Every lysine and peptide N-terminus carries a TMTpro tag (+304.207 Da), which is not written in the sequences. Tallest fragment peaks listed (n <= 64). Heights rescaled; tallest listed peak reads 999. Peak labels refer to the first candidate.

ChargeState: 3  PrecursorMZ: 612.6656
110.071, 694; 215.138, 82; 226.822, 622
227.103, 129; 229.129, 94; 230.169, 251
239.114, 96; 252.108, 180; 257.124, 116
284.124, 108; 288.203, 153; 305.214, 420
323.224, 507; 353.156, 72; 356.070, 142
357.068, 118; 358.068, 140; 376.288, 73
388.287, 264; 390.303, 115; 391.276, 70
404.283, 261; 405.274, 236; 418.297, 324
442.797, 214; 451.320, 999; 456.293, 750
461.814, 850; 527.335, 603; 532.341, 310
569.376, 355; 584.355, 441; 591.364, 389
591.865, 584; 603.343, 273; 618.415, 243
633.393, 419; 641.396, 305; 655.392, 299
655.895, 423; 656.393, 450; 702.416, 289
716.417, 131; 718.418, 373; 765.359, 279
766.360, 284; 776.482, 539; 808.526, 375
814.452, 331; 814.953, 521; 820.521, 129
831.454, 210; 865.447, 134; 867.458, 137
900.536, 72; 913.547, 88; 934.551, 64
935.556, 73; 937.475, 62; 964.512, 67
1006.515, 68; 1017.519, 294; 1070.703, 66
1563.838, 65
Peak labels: 288.203 y(2)+ | 603.343 y(5)+ | 702.416 y(6)+ | 831.454 y(7)+ | 1017.519 y(9)+ | 404.283 b(1)+ | 532.341 b(2)+ | 633.393 b(3)+ | 376.288 a(1)+ | 305.214 whole tag
Ranked matches:
- VQTWGEEVVSEIR [0.90]
Modifications: only the fixed ones
Chemical formula: C75[13C]7H131N19[15N]2O26
Mass error: +0.0 ppm
Explained intensity: 15%
Cleavages seen: 8 of 12
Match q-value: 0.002
Protein's organism: Bdellovibrio bacteriovorus
Observed mass: 1834.975 Da

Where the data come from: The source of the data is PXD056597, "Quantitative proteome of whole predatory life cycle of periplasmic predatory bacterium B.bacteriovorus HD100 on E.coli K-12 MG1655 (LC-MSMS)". The sample under study is from Bdellovibrio bacteriovorus HD100. Protein digestion was performed with trypsin. Mass spectrometer used: Orbitrap Fusion Lumos.